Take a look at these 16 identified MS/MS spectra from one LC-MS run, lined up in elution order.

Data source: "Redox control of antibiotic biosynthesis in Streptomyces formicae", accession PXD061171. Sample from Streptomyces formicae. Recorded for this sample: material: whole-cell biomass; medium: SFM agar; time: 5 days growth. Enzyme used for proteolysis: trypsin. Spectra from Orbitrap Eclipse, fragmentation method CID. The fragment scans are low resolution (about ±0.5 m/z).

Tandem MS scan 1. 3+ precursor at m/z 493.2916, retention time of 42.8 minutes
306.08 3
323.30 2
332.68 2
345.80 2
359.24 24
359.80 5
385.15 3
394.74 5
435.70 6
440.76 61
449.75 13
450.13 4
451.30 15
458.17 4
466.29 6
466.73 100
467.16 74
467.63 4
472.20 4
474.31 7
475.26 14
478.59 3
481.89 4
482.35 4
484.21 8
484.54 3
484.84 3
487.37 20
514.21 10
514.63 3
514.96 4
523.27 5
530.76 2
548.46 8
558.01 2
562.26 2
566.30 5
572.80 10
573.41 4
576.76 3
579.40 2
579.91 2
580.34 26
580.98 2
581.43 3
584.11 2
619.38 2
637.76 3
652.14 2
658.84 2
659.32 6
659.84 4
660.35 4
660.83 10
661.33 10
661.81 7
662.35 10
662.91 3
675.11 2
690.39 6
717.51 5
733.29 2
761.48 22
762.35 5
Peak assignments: 451.30 = y1 +K[TMTpro], 580.34 = y2 +E, 359.24 = y3²⁺ +H, 394.74 = y4²⁺ +A, 475.26 = b2 +[TMTpro]-LG, 619.38 = b4 +GS, 690.39 = b5 +A, 761.48 = b6 +A, 449.75 = b7²⁺ +H, 514.21 = b8²⁺ +E, 440.76 = b7-H2O²⁺, 487.37 = p-H2O³⁺, 762.35 = b6+i
ID: [TMTpro]-LGGSAAHEK[TMTpro]
Confidence: 0.99
Other possibilities: none found
Mods: a TMTpro tag on the N-terminus and a TMTpro tag on K9
Calculated monoisotopic mass: 1476.8546 Da
Precursor mass error: -1.1 ppm
From protein: Large ribosomal subunit protein bL17 (rplQ, A0A291QDQ5)
Residues the ladder does not order: L1-G2, G3-S4

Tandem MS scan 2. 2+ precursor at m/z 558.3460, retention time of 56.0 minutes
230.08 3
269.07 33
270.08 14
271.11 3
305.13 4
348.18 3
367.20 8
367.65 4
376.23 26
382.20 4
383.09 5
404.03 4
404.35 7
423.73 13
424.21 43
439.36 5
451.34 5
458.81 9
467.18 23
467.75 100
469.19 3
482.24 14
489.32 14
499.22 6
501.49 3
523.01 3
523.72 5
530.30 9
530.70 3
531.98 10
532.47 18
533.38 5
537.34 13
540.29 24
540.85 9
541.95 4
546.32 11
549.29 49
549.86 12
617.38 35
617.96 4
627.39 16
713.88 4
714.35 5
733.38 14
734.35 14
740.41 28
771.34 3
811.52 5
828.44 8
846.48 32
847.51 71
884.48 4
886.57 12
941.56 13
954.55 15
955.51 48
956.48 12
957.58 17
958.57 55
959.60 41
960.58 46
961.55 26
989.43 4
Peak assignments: 499.22 = y5, 627.39 = y7 +GA, 740.41 = y8 +L, 376.23 = b1 +[TMTpro]-A, 489.32 = b2 +L, 546.32 = b3 +G, 617.38 = b4 +A, 714.35 = b5 +P, 771.34 = b6 +G, 828.44 = b7 +G, 941.56 = b8 +L, 482.24 = y5-NH3, 348.18 = a1, 549.29 = p-H2O²⁺
ID: [TMTpro]-ALGAPGGLR
Confidence: 0.99
Other possibilities: none found
Mods: a TMTpro tag on the N-terminus
Calculated monoisotopic mass: 1114.6783 Da
Precursor mass error: -0.8 ppm
From protein: Holo-[acyl-carrier-protein] synthase (acpS, A0A291QDH0)
Residues the ladder does not order: none

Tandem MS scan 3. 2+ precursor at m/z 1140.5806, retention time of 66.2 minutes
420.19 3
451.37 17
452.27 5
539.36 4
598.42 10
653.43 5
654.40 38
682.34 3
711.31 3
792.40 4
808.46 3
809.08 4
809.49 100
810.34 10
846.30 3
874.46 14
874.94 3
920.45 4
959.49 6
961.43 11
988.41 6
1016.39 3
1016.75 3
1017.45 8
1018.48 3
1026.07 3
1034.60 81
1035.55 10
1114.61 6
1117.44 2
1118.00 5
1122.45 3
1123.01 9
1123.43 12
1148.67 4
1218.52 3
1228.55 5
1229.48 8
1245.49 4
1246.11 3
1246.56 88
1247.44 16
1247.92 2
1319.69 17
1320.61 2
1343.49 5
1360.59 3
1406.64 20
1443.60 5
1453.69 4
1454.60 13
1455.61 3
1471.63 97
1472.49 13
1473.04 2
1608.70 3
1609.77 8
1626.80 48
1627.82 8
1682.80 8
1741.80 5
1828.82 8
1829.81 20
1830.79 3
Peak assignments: 451.37 = y1 +K[TMTpro], 598.42 = y2 +F, 809.49 = y4 +PN, 1034.60 = y6 +PQ, 1148.67 = y7 +N, 1319.69 = y9 +GN, 1406.64 = y10 +S, 1626.80 = y12 +GY, 1741.80 = y13 +D, 1828.82 = y14 +S, 452.27 = b1 +[TMTpro]-F, 539.36 = b2 +S, 654.40 = b3 +D, 711.31 = b4 +G, 874.46 = b5 +Y, 961.43 = b6 +S, 1018.48 = b7 +G, 1246.56 = b9 +NN, 1343.49 = b10 +P, 1471.63 = b11 +Q, 1682.80 = b13 +PN, 1829.81 = b14 +F, 792.40 = y4-NH3, 920.45 = y5-NH3, 1608.70 = y12-H2O, 1609.77 = y12-NH3, 1114.61 = b8-H2O, 1228.55 = b9-H2O, 1229.48 = b9-NH3, 1453.69 = b11-H2O, 1454.60 = b11-NH3, 1218.52 = a9, 1443.60 = a11, 810.34 = y4+i, 1035.55 = y6+i, 1247.44 = b9+i, 1320.61 = y9+i, 1455.61 = b11-NH3+i, 1472.49 = b11+i, 1627.82 = y12+i, 1830.79 = b14+i
ID: [TMTpro]-FSDGYSGNNPQPNFK[TMTpro]
Confidence: 0.99
Other possibilities: none found
Mods: a TMTpro tag on the N-terminus and a TMTpro tag on K15
Calculated monoisotopic mass: 2279.1468 Da
Precursor mass error: -0.1 ppm
From protein: Cytochrome (KY5_7053c, A0A291QK38)
Residues the ladder does not order: P12-N13

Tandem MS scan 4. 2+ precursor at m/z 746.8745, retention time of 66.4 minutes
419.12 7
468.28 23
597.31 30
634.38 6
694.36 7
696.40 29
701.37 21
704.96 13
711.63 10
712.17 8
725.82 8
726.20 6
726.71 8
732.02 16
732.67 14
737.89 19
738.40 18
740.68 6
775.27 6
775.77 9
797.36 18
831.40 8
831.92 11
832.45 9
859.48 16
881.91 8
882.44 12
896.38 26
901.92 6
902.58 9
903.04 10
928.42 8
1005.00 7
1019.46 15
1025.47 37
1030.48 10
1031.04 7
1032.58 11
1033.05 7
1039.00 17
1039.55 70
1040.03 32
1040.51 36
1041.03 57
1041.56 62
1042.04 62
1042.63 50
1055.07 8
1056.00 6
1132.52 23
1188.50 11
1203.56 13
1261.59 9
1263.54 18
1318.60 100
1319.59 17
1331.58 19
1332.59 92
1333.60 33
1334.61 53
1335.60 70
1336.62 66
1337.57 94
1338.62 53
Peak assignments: 634.38 = y5, 797.36 = y6 +Y, 896.38 = y7 +V, 1025.47 = y8 +E, 468.28 = b1 +[TMTpro]-Y, 597.31 = b2 +E, 696.40 = b3 +V, 859.48 = b4 +Y, 1019.46 = b5 +C[Carbamidomethyl], 1132.52 = b6 +L, 1203.56 = b7 +A, 1318.60 = b8 +D, 737.89 = p-H2O²⁺, 1319.59 = b8+i
ID: [TMTpro]-YEVYC[Carbamidomethyl]LADR
Confidence: 0.99
Other possibilities: none found
Mods: a TMTpro tag on the N-terminus and carbamidomethylation on C5
Calculated monoisotopic mass: 1491.7353 Da
Precursor mass error: -0.5 ppm
From protein: non-specific serine/threonine protein kinase (KY5_2389c, A0A291Q7F2)
Residues the ladder does not order: none

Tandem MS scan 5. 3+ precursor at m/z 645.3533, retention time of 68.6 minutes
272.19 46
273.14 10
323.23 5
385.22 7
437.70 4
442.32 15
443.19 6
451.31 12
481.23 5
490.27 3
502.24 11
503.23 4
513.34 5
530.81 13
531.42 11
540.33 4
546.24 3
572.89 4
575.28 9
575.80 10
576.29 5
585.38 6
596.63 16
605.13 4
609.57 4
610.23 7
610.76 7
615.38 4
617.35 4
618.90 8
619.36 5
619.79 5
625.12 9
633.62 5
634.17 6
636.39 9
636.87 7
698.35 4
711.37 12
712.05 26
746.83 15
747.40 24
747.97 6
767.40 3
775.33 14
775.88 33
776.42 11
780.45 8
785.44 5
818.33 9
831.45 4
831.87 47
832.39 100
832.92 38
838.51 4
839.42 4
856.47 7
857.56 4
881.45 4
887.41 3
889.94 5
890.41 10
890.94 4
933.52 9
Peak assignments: 272.19 = y2 +PR, 385.22 = y3 +I, 442.32 = y4 +G, 513.34 = y5 +A, 698.35 = y7 +NA, 785.44 = y8 +S, 856.47 = y9 +A, 575.80 = b9²⁺, 711.37 = b12²⁺ +SNA, 746.83 = b13²⁺ +A, 775.88 = b14²⁺ +G, 832.39 = b15²⁺ +I, 530.81 = b8-H2O²⁺, 443.19 = y4+i, 857.56 = y9+i
ID: [TMTpro]-GSGC[Carbamidomethyl]IVTVASNAAGIPR
Confidence: 0.90
Other possibilities: none found
Mods: a TMTpro tag on the N-terminus and carbamidomethylation on C4
Calculated monoisotopic mass: 1933.0376 Da
Precursor mass error: +0.3 ppm
From protein: 2,3-dihydro-2,3-dihydroxybenzoate dehydrogenase (KY5_3428, A0A291QA94)
Residues the ladder does not order: G1-V8, N11-A12, P16-R17

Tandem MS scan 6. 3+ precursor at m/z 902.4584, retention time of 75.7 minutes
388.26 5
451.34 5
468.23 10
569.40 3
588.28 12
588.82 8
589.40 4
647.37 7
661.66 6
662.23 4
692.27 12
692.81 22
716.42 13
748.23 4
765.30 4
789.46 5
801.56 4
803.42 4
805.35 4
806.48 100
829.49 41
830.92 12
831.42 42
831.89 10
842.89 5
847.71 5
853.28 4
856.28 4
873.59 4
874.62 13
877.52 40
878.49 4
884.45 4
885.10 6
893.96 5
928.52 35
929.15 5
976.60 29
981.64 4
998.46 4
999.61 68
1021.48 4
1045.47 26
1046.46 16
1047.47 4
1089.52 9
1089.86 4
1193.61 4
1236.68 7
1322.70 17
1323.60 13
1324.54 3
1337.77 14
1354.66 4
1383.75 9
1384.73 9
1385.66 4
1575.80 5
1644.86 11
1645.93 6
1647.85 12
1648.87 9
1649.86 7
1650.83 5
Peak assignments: 647.37 = y5, 748.23 = y6 +T, 1045.47 = y9 +PLS, 1383.75 = y12 +PQI, 692.81 = y12²⁺, 842.89 = y15²⁺ +TAE, 588.28 = b3 +[TMTpro]-GII, 1021.48 = b7, 1193.61 = b9 +TA, 1322.70 = b10 +E, 831.42 = b13²⁺ +PQI, 765.30 = b12-H2O²⁺, 1046.46 = y9+i, 1323.60 = b10+i, 1384.73 = y12+i
ID: [TMTpro]-GIIDC[Carbamidomethyl]SATAEPQIPLSTEDVER
Confidence: 0.90
Other possibilities: none found
Mods: a TMTpro tag on the N-terminus and carbamidomethylation on C5
Calculated monoisotopic mass: 2704.3550 Da
Precursor mass error: -0.6 ppm
From protein: 4-hydroxy-tetrahydrodipicolinate synthase (KY5_2638, A0A291Q818)
Residues the ladder does not order: G1-I3, D4-A7, T8-A9, P11-I13, P14-S16, E18-R22

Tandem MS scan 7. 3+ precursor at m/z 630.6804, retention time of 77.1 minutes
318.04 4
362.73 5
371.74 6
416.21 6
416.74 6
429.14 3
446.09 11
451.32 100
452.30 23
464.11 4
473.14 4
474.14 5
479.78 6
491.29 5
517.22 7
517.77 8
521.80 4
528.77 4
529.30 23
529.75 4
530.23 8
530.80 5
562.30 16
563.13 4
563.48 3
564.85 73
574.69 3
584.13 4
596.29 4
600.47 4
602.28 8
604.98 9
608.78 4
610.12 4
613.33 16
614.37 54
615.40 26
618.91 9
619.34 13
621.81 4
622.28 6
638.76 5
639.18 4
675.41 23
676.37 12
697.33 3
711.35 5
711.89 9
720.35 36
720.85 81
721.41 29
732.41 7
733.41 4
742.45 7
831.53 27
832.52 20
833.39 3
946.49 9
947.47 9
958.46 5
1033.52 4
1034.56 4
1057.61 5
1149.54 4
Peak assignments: 451.32 = y1 +K[TMTpro], 614.37 = y2 +Y, 742.45 = y3 +Q, 371.74 = y3²⁺, 491.29 = b1 +[TMTpro]-W, 562.30 = b2 +A, 675.41 = b3 +I, 732.41 = b4 +G, 831.53 = b5 +V, 416.21 = b5²⁺, 946.49 = b6 +D, 1033.52 = b7 +S, 720.85 = b10²⁺ +DQY, 711.35 = b10-H2O²⁺, 452.30 = y1+i, 563.13 = b2+i, 615.40 = y2+i, 676.37 = b3+i, 733.41 = b4+i
ID: [TMTpro]-WAIGVDSDQYK[TMTpro]
Confidence: 0.99
Other possibilities: none found
Mods: a TMTpro tag on the N-terminus and a TMTpro tag on K11
Calculated monoisotopic mass: 1889.0180 Da
Precursor mass error: +0.7 ppm
Residues the ladder does not order: none

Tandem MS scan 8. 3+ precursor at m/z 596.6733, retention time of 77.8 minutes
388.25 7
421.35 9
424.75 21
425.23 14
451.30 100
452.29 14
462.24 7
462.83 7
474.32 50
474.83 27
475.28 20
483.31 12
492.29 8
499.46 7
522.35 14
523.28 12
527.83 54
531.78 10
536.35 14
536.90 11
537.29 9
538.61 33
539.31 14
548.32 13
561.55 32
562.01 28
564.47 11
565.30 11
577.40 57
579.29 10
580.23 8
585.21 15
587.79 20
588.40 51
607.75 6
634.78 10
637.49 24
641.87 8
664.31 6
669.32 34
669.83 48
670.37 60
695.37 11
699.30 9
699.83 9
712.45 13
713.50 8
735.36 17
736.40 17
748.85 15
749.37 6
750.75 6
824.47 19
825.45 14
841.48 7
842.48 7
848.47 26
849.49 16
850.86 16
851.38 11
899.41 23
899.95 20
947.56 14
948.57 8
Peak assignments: 451.30 = y1 +K[TMTpro], 712.45 = y3 +NF, 841.48 = y4 +E, 735.36 = b4, 848.47 = b5 +L, 424.75 = b5²⁺, 947.56 = b6 +V, 474.32 = b6²⁺, 538.61 = b7²⁺ +E, 669.83 = b9²⁺ +NF, 695.37 = y3-NH3, 824.47 = y4-NH3, 452.29 = y1+i, 713.50 = y3+i, 849.49 = b5+i, 948.57 = b6+i
ID: [TMTpro]-DTDVLVENFK[TMTpro]
Confidence: 0.90
Other possibilities: none found
Mods: a TMTpro tag on the N-terminus and a TMTpro tag on K10
Calculated monoisotopic mass: 1786.9962 Da
Precursor mass error: +1.0 ppm
From protein: CAIB/BAIF family protein (KY5_0316c, A0A291Q1H5)
Residues the ladder does not order: D1-V4, N8-F9

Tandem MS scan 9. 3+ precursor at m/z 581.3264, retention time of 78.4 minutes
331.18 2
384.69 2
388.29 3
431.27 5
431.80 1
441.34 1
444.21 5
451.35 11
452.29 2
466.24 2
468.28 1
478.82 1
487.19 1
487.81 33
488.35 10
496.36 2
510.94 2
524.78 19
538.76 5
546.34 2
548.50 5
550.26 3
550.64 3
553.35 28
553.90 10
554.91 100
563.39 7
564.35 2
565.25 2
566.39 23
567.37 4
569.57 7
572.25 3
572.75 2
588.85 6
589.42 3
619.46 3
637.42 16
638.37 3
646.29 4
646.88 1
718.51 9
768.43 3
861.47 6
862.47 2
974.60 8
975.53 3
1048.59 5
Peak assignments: 451.35 = y1 +K[TMTpro], 566.39 = y2 +D, 637.42 = y3 +A, 768.43 = y4 +M, 563.39 = y7²⁺ +DEL, 861.47 = b5, 431.27 = b5²⁺, 974.60 = b6 +L, 487.81 = b6²⁺, 553.35 = b7²⁺ +M, 588.85 = b8²⁺ +A, 646.29 = b9²⁺ +D, 619.46 = y3-H2O, 589.42 = a3, 452.29 = y1+i, 567.37 = y2+i, 638.37 = y3+i, 862.47 = b5+i, 975.53 = b6+i
ID: [TMTpro]-AQLDELMADK[TMTpro]
Confidence: 0.99
Other possibilities: none found
Mods: a TMTpro tag on the N-terminus and a TMTpro tag on K10
Calculated monoisotopic mass: 1740.9577 Da
Precursor mass error: -0.2 ppm
From protein: Adenylosuccinate lyase (KY5_0401, A0A291Q115)
Residues the ladder does not order: A1-L3, D4-E5

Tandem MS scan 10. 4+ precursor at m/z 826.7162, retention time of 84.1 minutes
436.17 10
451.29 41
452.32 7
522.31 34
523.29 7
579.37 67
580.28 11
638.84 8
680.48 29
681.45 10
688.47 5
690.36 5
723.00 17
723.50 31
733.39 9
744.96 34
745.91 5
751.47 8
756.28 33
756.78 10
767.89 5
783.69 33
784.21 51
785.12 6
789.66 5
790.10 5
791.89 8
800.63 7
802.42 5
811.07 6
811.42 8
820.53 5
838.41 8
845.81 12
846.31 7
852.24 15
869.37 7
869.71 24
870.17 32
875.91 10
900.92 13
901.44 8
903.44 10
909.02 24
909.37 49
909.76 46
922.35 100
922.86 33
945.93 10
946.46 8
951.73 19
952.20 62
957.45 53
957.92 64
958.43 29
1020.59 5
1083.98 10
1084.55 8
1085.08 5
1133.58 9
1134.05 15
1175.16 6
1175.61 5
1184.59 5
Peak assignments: 451.29 = y1 +K[TMTpro], 522.31 = y2 +A, 579.37 = y3 +G, 680.48 = y4 +T, 751.47 = y5 +A, 909.02 = y16²⁺, 688.47 = b6²⁺, 744.96 = b7²⁺ +I, 900.92 = b10²⁺ +PSQ, 957.92 = b11²⁺ +L, 1083.98 = b14²⁺ +PGV, 1134.05 = b15²⁺ +V, 733.39 = y5-H2O, 1020.59 = y8-H2O, 1175.16 = b16-H2O²⁺, 838.41 = y6 or b2, 452.32 = y1+i, 523.29 = y2+i, 580.28 = y3+i, 681.45 = y4+i
ID: [TMTpro]-TK[TMTpro]DC[Carbamidomethyl]FDIPSQLPGVVTVSATGAK[TMTpro]
Confidence: 0.99
Other possibilities: none found
Mods: a TMTpro tag on the N-terminus, a TMTpro tag on K2, carbamidomethylation on C4 and a TMTpro tag on K23
Calculated monoisotopic mass: 3302.8366 Da
Precursor mass error: -0.3 ppm
From protein: Secreted subtilisin-like protease (KY5_1732, A0A291Q4P7)
Residues the ladder does not order: T1-D6, P8-Q10, P12-V14, T16-S18

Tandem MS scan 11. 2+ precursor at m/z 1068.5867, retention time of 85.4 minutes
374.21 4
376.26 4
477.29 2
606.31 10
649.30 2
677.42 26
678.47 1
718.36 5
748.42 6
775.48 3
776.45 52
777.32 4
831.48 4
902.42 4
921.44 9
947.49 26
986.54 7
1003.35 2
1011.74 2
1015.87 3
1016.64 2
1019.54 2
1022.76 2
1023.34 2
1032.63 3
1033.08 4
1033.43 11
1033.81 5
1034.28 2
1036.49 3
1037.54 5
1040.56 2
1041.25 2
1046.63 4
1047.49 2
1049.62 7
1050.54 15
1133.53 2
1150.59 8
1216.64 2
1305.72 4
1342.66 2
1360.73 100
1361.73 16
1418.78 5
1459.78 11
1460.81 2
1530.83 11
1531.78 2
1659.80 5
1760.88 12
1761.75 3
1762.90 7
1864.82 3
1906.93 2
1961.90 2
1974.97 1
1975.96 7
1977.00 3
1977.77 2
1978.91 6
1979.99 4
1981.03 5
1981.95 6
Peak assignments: 374.21 = y3 +AQR, 718.36 = y7, 831.48 = y8 +L, 902.42 = y9 +A, 1049.62 = y10 +F, 1150.59 = y11 +T, 1360.73 = y13 +PI, 1459.78 = y14 +V, 1530.83 = y15 +A, 1659.80 = y16 +E, 1760.88 = y17 +T, 376.26 = b1 +[TMTpro]-A, 477.29 = b2 +T, 606.31 = b3 +E, 677.42 = b4 +A, 776.45 = b5 +V, 986.54 = b7 +PI, 1305.72 = b10 +TFA, 1418.78 = b11 +L, 1762.90 = b15, 1032.63 = y10-NH3, 1133.53 = y11-NH3, 1342.66 = y13-H2O, 1216.64 = b9-H2O, 748.42 = a5, 678.47 = b4+i, 777.32 = b5+i, 1361.73 = y13+i, 1460.81 = y14+i, 1531.78 = y15+i, 1761.75 = y17+i
ID: [TMTpro]-ATEAVPITFALGTADAQR
Confidence: 0.99
Other possibilities: none found
Mods: a TMTpro tag on the N-terminus
Calculated monoisotopic mass: 2135.1547 Da
Precursor mass error: +1.9 ppm
From protein: Uncharacterized protein (KY5_5137, A0A291QFD8)
Residues the ladder does not order: P6-I7, G12-D15, A16-R18

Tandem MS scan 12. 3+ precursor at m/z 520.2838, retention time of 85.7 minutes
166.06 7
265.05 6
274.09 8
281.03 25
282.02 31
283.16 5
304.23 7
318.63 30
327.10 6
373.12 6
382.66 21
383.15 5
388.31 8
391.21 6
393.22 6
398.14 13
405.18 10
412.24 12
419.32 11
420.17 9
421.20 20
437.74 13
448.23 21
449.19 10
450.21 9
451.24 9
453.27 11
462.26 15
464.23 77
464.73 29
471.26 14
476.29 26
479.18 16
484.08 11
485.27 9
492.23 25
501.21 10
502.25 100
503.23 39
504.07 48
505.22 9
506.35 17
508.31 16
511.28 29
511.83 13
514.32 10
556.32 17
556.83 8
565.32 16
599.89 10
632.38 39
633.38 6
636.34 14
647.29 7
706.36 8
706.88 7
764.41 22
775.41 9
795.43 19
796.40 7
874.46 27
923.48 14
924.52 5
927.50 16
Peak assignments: 448.23 = y3 +SWR, 632.38 = y5 +IA, 795.43 = y6 +Y, 398.14 = y6²⁺, 923.48 = y7 +Q, 462.26 = y7²⁺, 565.32 = b2 +[TMTpro]-M[Oxidation]L, 636.34 = b3 +A, 764.41 = b4 +Q, 927.50 = b5 +Y, 464.23 = b5²⁺, 556.32 = b7²⁺ +IA, 599.89 = b8²⁺ +S, 502.25 = y4-NH3, 511.83 = b6-H2O²⁺, 514.32 = p-H2O³⁺, 503.23 = y4-NH3+i, 633.38 = y5+i, 796.40 = y6+i, 924.52 = y7+i
ID: [TMTpro]-M[Oxidation]LAQYIASWR
Confidence: 0.99
Other possibilities: none found
Mods: a TMTpro tag on the N-terminus and oxidation on M1
Calculated monoisotopic mass: 1557.8298 Da
Precursor mass error: -0.2 ppm
From protein: FAD-linked oxidoreductase family (KY5_3818, A0A291QBF2)
Residues the ladder does not order: M1-L2, I6-A7, W9-R10

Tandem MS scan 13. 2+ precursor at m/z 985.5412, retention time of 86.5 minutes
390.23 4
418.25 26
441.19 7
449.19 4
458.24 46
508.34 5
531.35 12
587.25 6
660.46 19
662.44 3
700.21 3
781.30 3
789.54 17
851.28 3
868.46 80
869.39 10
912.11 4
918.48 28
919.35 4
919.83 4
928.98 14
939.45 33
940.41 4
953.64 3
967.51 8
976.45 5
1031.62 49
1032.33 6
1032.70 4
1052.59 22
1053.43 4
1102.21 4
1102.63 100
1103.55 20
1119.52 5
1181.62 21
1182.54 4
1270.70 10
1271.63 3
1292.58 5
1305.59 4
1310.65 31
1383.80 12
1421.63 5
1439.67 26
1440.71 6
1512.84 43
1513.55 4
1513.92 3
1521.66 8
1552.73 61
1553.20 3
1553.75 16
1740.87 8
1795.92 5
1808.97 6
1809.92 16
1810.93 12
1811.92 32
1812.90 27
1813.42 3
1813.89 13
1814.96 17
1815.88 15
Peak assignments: 458.24 = y4, 587.25 = y5 +E, 868.46 = y8 +PAL, 939.45 = y9 +A, 1052.59 = y10 +L, 1181.62 = y11 +E, 1310.65 = y12 +E, 1439.67 = y13 +E, 1552.73 = y14 +L, 418.25 = b1 +[TMTpro]-I, 531.35 = b2 +L, 660.46 = b3 +E, 789.54 = b4 +E, 918.48 = b5 +E, 1031.62 = b6 +L, 1102.63 = b7 +A, 1270.70 = b9 +PA, 1383.80 = b10 +L, 1512.84 = b11 +E, 1795.92 = b14 +PGE, 441.19 = y4-NH3, 1292.58 = y12-H2O, 1421.63 = y13-H2O, 390.23 = a1, 976.45 = p-H2O²⁺, 869.39 = y8+i, 919.35 = b5+i, 940.41 = y9+i, 1053.43 = y10+i, 1103.55 = b7+i, 1182.54 = y11+i, 1271.63 = b9+i, 1440.71 = y13+i
ID: [TMTpro]-ILEEELAPALEPGER
Confidence: 0.99
Other possibilities: none found
Mods: a TMTpro tag on the N-terminus
Calculated monoisotopic mass: 1969.0693 Da
Precursor mass error: -0.7 ppm
From protein: Uncharacterized protein (KY5_7205, A0A291QL87)
Residues the ladder does not order: P8-A9, P12-E14

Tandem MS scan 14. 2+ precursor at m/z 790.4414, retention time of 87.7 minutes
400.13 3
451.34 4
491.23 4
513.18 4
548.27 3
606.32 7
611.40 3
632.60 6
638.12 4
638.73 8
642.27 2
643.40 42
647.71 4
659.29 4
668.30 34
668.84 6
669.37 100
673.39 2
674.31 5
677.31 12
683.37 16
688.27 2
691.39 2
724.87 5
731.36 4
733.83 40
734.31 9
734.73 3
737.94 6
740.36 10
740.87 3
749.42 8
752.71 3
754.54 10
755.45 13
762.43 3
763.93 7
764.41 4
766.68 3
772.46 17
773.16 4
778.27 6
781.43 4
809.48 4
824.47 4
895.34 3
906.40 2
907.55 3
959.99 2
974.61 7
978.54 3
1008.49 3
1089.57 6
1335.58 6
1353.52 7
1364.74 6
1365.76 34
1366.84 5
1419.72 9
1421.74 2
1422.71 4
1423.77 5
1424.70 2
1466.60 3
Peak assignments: 974.61 = y10, 1089.57 = y11 +D, 491.23 = b2 +[TMTpro]-AD, 606.32 = b3 +D, 824.47 = b5 +FA, 895.34 = b6 +A, 1008.49 = b7 +I
ID: [TMTpro]-ADDFAAIAGAVVR
Confidence: 0.90
Other possibilities: none found
Mods: a TMTpro tag on the N-terminus
Calculated monoisotopic mass: 1578.8690 Da
Precursor mass error: -0.5 ppm
From protein: NACHT domain-containing protein (KY5_1573, A0A291Q4E5)
Residues the ladder does not order: A1-D2, F4-A5, A8-R13

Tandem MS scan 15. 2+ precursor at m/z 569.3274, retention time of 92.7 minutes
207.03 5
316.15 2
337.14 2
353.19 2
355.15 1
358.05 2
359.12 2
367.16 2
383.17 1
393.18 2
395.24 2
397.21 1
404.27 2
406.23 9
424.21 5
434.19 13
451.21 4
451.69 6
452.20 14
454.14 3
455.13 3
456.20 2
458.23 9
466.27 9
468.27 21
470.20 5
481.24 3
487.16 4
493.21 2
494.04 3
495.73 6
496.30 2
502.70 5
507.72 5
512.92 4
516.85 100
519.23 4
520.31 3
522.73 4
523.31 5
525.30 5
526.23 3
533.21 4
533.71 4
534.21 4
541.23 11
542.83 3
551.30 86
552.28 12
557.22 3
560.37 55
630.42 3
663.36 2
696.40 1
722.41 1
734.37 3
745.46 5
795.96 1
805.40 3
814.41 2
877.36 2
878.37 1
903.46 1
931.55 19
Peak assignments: 207.03 = y2 +TS, 393.18 = y3 +W, 734.37 = y6 +ILD, 404.27 = b1 +[TMTpro]-V, 630.42 = b3 +IL, 745.46 = b4 +D, 931.55 = b5 +W, 560.37 = p-H2O²⁺
ID: [TMTpro]-VILDWTS
Confidence: 0.90
Other possibilities: none found
Mods: a TMTpro tag on the N-terminus
Calculated monoisotopic mass: 1136.6402 Da
Precursor mass error: +0.0 ppm
From protein: L-threonine 3-dehydrogenase (tdh, A0A291QKU1)
Residues the ladder does not order: T6-S7

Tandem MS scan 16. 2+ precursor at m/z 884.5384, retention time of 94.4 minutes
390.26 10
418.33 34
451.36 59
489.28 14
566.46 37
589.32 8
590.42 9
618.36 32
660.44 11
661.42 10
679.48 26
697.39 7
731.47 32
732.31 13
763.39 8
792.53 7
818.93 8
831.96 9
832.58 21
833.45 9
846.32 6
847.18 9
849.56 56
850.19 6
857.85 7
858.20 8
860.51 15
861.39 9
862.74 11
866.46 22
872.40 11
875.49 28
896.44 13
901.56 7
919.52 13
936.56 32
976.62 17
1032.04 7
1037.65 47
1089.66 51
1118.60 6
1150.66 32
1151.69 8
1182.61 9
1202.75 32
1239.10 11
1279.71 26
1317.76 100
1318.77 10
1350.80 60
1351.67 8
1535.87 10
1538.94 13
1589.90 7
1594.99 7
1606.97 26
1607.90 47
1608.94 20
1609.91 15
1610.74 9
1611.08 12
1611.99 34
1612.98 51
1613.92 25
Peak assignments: 451.36 = y1 +K[TMTpro], 566.46 = y2 +D, 679.48 = y3 +L, 792.53 = y4 +L, 849.56 = y5 +G, 936.56 = y6 +S, 1037.65 = y7 +T, 1150.66 = y8 +L, 1279.71 = y9 +E, 1350.80 = y10 +A, 418.33 = b1 +[TMTpro]-I, 489.28 = b2 +A, 618.36 = b3 +E, 731.47 = b4 +L, 832.58 = b5 +T, 919.52 = b6 +S, 976.62 = b7 +G, 1089.66 = b8 +L, 1202.75 = b9 +L, 1317.76 = b10 +D, 901.56 = b6-H2O, 390.26 = a1, 590.42 = a3, 875.49 = p-H2O²⁺, 732.31 = b4+i, 833.45 = b5+i, 1151.69 = y8+i, 1318.77 = b10+i, 1351.67 = y10+i
ID: [TMTpro]-IAELTSGLLDK[TMTpro]
Confidence: 0.99
Other possibilities: none found
Mods: a TMTpro tag on the N-terminus and a TMTpro tag on K11
Calculated monoisotopic mass: 1767.0639 Da
Precursor mass error: -0.9 ppm
From protein: Putative cytochrome P450 hydroxylase (KY5_3596, A0A291QAY8)
Residues the ladder does not order: none